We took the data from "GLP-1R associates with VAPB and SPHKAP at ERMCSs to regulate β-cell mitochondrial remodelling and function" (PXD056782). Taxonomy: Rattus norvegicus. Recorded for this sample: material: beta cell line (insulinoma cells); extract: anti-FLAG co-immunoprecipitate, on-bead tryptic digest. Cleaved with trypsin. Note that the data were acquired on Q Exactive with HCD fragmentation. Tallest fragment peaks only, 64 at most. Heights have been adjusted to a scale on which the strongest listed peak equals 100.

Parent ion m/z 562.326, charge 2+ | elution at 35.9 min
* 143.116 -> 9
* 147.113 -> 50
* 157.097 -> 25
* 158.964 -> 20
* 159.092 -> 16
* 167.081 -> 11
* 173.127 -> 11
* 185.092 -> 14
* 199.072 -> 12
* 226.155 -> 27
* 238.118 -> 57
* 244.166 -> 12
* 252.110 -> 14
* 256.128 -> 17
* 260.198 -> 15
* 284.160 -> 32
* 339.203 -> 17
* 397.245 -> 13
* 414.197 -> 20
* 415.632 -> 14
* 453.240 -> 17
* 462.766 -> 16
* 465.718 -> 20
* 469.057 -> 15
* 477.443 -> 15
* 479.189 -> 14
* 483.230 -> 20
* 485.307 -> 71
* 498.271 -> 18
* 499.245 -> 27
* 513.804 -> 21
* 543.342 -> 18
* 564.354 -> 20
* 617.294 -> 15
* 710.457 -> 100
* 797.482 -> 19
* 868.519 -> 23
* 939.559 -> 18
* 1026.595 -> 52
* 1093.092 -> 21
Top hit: PSAASPKPGALK
ID confidence: high
Mods: none
Explained intensity: 59%
Backbone bonds with an ion: 8 of 11
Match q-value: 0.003
Protein: Microtubule-associated protein 1B (Map1b, P15205)
Residues: 2260-2271
Residues whose order the peaks leave open: P6-K7, P8-A10
Marked peaks: y1 (147.113), a2 (157.097), b2-H2O (167.081), b2 (185.092), PK internal (226.155), b3-H2O (238.118), b3 (256.128), y2 (260.198), PGAL internal (339.203), b5 (414.197), y5 (485.307), y11++ (513.804), y7 (710.457), y8 (797.482), y9 (868.519), y10 (939.559), y11 (1026.595)